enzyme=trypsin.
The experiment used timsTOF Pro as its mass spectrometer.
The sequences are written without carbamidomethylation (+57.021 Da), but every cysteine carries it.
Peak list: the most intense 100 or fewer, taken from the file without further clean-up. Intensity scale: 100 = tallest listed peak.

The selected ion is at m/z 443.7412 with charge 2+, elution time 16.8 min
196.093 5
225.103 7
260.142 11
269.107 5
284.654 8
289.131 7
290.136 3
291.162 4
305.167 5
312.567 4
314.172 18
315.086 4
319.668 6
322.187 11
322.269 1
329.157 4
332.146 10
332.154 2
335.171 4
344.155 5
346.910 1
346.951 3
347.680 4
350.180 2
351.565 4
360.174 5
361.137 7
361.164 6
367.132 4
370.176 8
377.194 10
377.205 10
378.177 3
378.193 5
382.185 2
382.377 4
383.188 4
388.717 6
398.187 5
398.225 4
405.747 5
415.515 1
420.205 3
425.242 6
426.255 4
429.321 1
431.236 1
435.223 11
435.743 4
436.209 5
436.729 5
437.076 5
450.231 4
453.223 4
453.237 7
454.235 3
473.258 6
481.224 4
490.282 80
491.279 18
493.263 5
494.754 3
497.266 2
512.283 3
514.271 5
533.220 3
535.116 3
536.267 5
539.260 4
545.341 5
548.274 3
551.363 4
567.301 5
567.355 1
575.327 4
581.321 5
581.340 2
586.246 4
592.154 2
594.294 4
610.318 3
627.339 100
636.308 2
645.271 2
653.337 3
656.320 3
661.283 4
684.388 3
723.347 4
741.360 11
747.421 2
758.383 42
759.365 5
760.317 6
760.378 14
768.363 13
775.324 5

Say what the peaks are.
y3 377.194
y4 490.282
y5 627.339
y5²⁺ 314.172
y6 758.383
b2 260.142
b5 581.321
b5²⁺ 291.162
y2-NH3 289.131
y3-NH3 360.174
y4-NH3 473.258
y5-NH3 610.318
y6-NH3 741.360
b4-NH3 493.263
b6-H2O²⁺ 347.680
precursor-NH3²⁺ 435.223
int. MH 269.107
int. HLA 322.187
int. MHLA 453.223
y2-NH3+i 290.136

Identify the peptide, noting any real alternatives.
KMHLAMR, 0.98